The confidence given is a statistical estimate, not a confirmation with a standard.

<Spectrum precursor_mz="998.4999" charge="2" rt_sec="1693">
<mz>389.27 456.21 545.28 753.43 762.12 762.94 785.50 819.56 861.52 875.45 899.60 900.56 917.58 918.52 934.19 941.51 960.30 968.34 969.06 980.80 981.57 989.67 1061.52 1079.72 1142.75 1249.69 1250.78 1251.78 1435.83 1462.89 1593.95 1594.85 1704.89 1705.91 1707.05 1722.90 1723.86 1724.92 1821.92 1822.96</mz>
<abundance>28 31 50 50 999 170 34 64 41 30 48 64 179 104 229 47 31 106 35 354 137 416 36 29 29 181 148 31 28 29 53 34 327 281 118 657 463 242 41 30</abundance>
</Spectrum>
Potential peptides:
* EKTDSLYIEGVSERDVR - confident, 99%
Mods: none | Explained intensity: 63% | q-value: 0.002 | Source protein: DNA-directed RNA polymerase subunit epsilon (rpoY, O31718) | Location: 18-34 | Species: Bacillus subtilis | Residues the ladder does not order: K2-D4, L6-E9, G10-E13
Peak annotations:
mz,ion
389.27,y3
456.21,b4-H2O
545.28,y4
762.12,y13^2
899.60,y8-H2O
900.56,y8-NH3
917.58,y8
918.52,y8 iso1
934.19,y16^2
989.67,precursor-H2O^2
1061.52,b9-H2O
1079.72,b9
1142.75,y10-NH3
1435.83,y12
1704.89,b15-H2O
1722.90,b15
1723.86,b15 iso1
1821.92,b16
1822.96,b16 iso1

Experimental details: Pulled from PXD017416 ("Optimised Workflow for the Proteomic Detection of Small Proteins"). Species of origin: Bacillus subtilis subsp. subtilis str. 168. Experimental condition: strain: 168 trp+; material: cells (intracellular proteins); extract: Arg-C digest; method: LTQ Orbitrap Elite, CID. The experiment used CID for fragmentation. Fragment tolerance: 0.5 m/z.